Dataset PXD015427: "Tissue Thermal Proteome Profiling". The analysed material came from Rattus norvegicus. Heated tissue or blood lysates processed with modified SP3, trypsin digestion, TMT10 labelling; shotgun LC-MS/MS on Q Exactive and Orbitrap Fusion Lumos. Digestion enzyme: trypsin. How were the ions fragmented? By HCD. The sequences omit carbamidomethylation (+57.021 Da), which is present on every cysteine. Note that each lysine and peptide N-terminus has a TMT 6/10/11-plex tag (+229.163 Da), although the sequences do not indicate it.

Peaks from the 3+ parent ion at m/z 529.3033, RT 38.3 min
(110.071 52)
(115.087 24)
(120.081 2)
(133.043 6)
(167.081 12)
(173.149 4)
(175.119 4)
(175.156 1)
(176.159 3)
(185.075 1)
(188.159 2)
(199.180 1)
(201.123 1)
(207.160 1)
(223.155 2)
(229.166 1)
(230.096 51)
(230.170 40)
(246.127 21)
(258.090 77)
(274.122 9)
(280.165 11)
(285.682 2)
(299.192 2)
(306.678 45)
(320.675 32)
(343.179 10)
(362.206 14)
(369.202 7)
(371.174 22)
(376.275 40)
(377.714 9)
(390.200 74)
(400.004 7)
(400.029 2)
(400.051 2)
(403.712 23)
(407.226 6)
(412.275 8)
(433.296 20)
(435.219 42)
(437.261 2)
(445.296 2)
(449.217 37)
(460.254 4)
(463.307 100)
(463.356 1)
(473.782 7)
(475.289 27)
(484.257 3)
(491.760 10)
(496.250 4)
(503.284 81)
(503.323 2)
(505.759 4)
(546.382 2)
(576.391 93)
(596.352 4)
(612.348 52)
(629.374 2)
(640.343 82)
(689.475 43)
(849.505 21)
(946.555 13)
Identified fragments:
110.071: immonium H
133.043: immonium C(cam)
201.123: internal-IS
223.155: y2-H2O++
230.096: internal-PC-CO
230.170: tag ion
246.127: internal-CI-CO
258.090: internal-PC
274.122: internal-CI
320.675: b3++
362.206: a1+
369.202: b4++
371.174: internal-PCI
376.275: y1+
390.200: b1+
445.296: y2-H2O+
449.217: b5++
463.307: y2+
473.782: y6++
475.289: a2+
484.257: internal-PCII
503.284: b2+
505.759: b6++
576.391: y3+
612.348: a3+
640.343: b3+
689.475: y4+
849.505: y5+
946.555: y6+
Rank 1: CLHPCIISK
How sure: 0.99
Mods: only the fixed ones; Precursor mass error: -0.3 ppm; Matched intensity: 79%; Bonds covered: 8 of 8; Protein: Cfh protein (Cfhr2l1, Q5FVP9); Taxon: Rattus norvegicus; Order not shown by the fragments: none